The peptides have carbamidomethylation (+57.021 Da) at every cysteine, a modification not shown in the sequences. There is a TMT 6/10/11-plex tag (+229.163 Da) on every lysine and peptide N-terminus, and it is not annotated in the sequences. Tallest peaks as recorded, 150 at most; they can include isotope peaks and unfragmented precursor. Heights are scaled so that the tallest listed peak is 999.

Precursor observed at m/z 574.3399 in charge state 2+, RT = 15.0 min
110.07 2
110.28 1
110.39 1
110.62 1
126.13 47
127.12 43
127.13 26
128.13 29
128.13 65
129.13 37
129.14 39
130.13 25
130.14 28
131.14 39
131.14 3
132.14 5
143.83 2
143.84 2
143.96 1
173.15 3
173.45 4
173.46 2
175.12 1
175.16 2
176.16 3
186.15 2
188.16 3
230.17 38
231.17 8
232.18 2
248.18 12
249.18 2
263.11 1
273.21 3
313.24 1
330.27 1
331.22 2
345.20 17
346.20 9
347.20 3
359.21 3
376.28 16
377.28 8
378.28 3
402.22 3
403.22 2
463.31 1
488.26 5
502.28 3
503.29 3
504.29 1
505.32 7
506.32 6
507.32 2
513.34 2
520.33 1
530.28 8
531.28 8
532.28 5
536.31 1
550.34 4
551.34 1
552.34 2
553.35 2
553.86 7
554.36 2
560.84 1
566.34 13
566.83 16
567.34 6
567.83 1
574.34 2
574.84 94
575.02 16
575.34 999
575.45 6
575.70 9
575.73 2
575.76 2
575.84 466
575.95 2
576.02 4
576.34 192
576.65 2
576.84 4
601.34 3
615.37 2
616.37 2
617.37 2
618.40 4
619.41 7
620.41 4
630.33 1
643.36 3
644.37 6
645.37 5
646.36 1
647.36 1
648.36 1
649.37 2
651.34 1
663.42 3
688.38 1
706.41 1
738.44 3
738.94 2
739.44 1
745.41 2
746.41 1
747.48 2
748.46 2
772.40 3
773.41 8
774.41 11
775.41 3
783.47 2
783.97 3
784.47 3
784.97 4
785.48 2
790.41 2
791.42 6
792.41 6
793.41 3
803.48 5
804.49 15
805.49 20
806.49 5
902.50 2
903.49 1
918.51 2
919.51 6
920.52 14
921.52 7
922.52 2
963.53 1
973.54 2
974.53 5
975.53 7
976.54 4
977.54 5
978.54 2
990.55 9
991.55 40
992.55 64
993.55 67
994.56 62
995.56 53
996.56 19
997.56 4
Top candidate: DAGGIEK - 85% / other - 15%
Modifications: only the fixed ones
Monoisotopic mass: 1146.6650 Da
Precursor mass error: +0.2 ppm
Backbone bonds with an ion: 4 of 6
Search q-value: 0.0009
Precursor neutral mass: 1146.665 Da
Residues whose order the peaks leave open: A2-G4
Ion assignments: 376.28 y1 +K; 505.32 y2 +E; 618.40 y3 +I; 803.48 y6 +AGG; 345.20 b1 +D; 530.28 b4 +AGG; 643.36 b5 +I; 772.40 b6 +E; 502.28 a4; 615.37 a5; 574.34 prec++; 230.17 cleaved tag; 126.13 reporter; 127.12 reporter; 127.13 reporter; 128.13 reporter; 128.13 reporter; 129.13 reporter; 129.14 reporter; 130.13 reporter; 130.14 reporter; 131.14 reporter; 131.14 reporter; 132.14 reporter isotope; 231.17 cleaved tag isotope; 232.18 cleaved tag 2nd isotope; 346.20 b1 isotope; 347.20 b1 2nd isotope; 377.28 y1 isotope; 378.28 y1 2nd isotope

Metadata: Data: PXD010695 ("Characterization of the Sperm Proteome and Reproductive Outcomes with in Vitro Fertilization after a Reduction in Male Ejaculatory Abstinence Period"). The sample was taken from Homo sapiens. Sperm proteins digested with trypsin; label-free LC-MS/MS proteomics and analysis of lysine modifications (trimethyl, butyryl, propionyl, malonyl). Sample details: material: sperm from semen; clinical group: normal. Protein digestion was performed with trypsin. For these measurements the instrument was Orbitrap Fusion and fragmentation was done by HCD.